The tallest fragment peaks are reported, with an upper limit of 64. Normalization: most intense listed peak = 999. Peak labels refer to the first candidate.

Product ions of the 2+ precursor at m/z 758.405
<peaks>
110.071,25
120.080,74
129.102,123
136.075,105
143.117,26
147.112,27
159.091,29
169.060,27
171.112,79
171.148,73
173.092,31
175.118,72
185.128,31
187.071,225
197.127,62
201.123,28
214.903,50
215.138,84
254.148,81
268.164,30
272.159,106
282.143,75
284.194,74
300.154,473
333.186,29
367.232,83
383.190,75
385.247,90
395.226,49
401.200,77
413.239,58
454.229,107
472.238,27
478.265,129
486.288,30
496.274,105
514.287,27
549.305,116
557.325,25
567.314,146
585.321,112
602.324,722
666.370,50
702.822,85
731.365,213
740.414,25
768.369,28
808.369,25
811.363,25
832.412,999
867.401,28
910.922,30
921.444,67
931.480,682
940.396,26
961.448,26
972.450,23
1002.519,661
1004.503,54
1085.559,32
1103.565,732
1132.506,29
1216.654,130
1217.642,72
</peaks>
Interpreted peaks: 175.118 y1 | 333.186 y3 | 602.324 y6 | 731.365 y7 | 832.412 y8 | 931.480 y9 | 1002.519 y10 | 1103.565 y11 | 1216.654 y12 | 187.071 b2 | 300.154 b3 | 413.239 b4 | 514.287 b5 | 585.321 b6 | 1085.559 y11-H2O | 169.060 b2-H2O | 282.143 b3-H2O | 395.226 b4-H2O | 496.274 b5-H2O | 567.314 b6-H2O | 272.159 a3 | 486.288 a5 | 557.325 a6 | 143.117 internal GL-CO | 171.112 internal GL | 173.092 internal TA | 197.127 internal LT-H2O | 201.123 internal VT | 215.138 internal LT | 284.194 internal GLL | 401.200 internal AVTE
Proposed sequence: EGLLTAVTEPATTGR
Assignment confidence: 99%
Modifications: none
Calculated mass: 1514.7940 Da
Share of listed intensity explained: 77%
Bonds covered: 10 of 14
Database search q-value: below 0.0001
Organism: Nasonia vitripennis
Precursor neutral mass: 1514.795 Da
Residues whose order the peaks leave open: E1-G2, P10-T12, T13-G14

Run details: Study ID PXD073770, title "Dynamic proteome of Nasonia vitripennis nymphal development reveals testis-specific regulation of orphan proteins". The specimen is from Nasonia vitripennis. Protein digestion was performed with trypsin. The peptides were measured on Q Exactive HF.